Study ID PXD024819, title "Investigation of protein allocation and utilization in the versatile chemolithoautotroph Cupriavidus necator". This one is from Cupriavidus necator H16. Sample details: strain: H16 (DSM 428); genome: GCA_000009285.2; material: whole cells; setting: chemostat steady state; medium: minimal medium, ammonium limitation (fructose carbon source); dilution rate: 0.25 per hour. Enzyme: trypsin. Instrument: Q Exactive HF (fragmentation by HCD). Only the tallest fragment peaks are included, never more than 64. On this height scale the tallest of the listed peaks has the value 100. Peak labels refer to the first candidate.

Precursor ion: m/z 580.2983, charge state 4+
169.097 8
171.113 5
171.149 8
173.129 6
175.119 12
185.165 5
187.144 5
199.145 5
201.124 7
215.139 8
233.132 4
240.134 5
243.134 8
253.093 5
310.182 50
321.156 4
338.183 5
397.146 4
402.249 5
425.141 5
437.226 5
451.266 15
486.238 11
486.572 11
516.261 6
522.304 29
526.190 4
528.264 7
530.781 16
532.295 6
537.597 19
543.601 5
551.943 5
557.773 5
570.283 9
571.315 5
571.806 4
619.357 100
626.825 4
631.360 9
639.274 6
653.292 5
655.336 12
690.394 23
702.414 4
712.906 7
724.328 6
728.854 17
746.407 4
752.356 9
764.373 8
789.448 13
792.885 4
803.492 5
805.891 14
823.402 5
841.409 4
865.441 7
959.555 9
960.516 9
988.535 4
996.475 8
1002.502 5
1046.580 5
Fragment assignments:
* 175.119 = y1 +R
* 338.183 = y2 +Y
* 451.266 = y3 +L
* 522.304 = y4 +A
* 619.357 = y5 +P
* 310.182 = y5 2+
* 690.394 = y6 +A
* 425.141 = b4
* 526.190 = b5 +T
* 639.274 = b6 +L
* 752.356 = b7 +L
* 865.441 = b8 +I
* 1002.502 = b9 +H
* 570.283 = b10 2+ +H
* 626.825 = b11 2+ +I
* 655.336 = b12 2+ +G
* 437.226 = b12 3+
* 728.854 = b13 2+ +M[Oxidation]
* 486.238 = b13 3+
* 764.373 = b14 2+ +A
* 543.601 = b15 3+ +T
* 321.156 = y2-NH3
* 805.891 = b15-H2O 2+
* 841.409 = b16-H2O 2+
* 397.146 = a4
* 169.097 = int AP
* 171.113 = int IG
* 187.144 = int TL-CO
* 215.139 = int TL
* 240.134 = int APA
* 486.572 = b13 3+ 13C
ID: N[Deamidated]DGHTLLIHHIGM[Oxidation]ATAPALYR [probable, 95%]
Modifications: deamidation on N1 and oxidation on M13; Molecular formula: C102H160N30O30S; Calculated monoisotopic mass: 2317.1637 Da; Mass error: +0.2 ppm; Backbone bonds with an ion: 17 of 20; From protein: Probable extra-cytoplasmic solute receptor (H16_A0198, Q0KF71); Protein positions: 87-107; Measured neutral mass: 2317.164 Da